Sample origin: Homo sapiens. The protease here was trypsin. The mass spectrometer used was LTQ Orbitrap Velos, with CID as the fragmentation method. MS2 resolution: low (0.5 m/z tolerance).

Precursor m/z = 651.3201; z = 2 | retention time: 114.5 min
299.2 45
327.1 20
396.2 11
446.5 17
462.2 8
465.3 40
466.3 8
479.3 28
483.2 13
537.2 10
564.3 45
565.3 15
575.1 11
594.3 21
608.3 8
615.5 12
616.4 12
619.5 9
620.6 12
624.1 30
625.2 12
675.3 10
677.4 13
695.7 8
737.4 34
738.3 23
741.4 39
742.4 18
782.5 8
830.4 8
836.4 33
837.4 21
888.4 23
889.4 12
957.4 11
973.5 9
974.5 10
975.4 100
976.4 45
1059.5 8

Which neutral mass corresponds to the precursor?
With 1.00728 as the proton mass, (m/z − 1.00728) × 2 = 1300.626 Da.

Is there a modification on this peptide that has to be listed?
The answer is yes: a heavy SILAC label on K10.

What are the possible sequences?
YYSFFDLNPK(+8.01)
Assignment confidence: 99%

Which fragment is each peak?
479.3 is y4 | 594.3 is y5 | 741.4 is y6 | 888.4 is y7 | 975.4 is y8 | 327.1 is b2 | 462.2 is y4-NH3 | 396.2 is b3-H2O | 299.2 is a2 | 742.4 is y6 isotope | 889.4 is y7 isotope | 976.4 is y8 isotope

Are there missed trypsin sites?
No, none.

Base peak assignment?
That's y8 at m/z 975.4, in other words the last 8 residues (SFFDLNPK), charge 1+.

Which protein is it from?
Fermitin family homolog 1 (FERMT1, Q9BQL6), residues 274 to 283 (other genes whose proteins hold it: 1).

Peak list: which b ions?
b2.